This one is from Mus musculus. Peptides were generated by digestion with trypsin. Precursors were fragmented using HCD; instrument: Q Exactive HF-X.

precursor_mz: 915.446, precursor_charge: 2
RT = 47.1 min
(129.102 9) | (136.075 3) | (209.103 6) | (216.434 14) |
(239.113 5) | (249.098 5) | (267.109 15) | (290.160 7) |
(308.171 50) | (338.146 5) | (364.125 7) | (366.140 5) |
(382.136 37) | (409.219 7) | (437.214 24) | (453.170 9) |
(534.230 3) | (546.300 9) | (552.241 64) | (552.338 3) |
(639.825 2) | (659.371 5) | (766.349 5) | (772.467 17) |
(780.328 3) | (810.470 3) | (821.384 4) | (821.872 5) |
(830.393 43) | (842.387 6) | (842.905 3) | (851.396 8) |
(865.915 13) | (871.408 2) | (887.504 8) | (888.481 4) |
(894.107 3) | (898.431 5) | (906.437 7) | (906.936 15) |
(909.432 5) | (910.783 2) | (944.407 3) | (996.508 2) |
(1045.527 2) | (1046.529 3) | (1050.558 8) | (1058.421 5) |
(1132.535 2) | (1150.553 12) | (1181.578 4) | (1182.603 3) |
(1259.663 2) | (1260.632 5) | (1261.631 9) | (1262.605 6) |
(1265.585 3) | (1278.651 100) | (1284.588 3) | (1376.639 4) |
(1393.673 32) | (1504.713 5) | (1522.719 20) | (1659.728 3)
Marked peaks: 129.102 is y1-H2O, 136.075 is imm Y, 209.103 is int AH, 239.113 is int HE-CO, 249.098 is int HE-H2O, 267.109 is int HE, 290.160 is b3-H2O, 308.171 is b3, 338.146 is int AHE, 364.125 is int HED-H2O, 382.136 is int HED, 409.219 is a4, 437.214 is b4, 453.170 is int AHED, 534.230 is b5-H2O, 546.300 is y4, 552.241 is b5, 639.825 is y10++, 772.467 is y6, 780.328 is b7, 821.384 is y13-H2O++, 821.872 is y13-NH3++, 830.393 is y13++, 842.387 is b14++, 865.915 is y14++, 887.504 is y7, 906.437 is p-H2O++, 906.936 is p-NH3++, 1050.558 is y8, 1058.421 is b9, 1260.632 is y10-H2O, 1261.631 is y10-NH3, 1278.651 is y10, 1284.588 is b11, 1376.639 is y11-NH3, 1393.673 is y11, 1504.713 is y12-H2O, 1522.719 is y12
Candidate: VAHEDPMYDIIRENK, probability 0.99
Intensity explained: 84%
Cleavages seen: 10 of 14
From protein: Retinitis pigmentosa 9 protein homolog (rp9, P97762)
Residues: 127-141
Residues the ladder does not order: P6-M7, R12-N14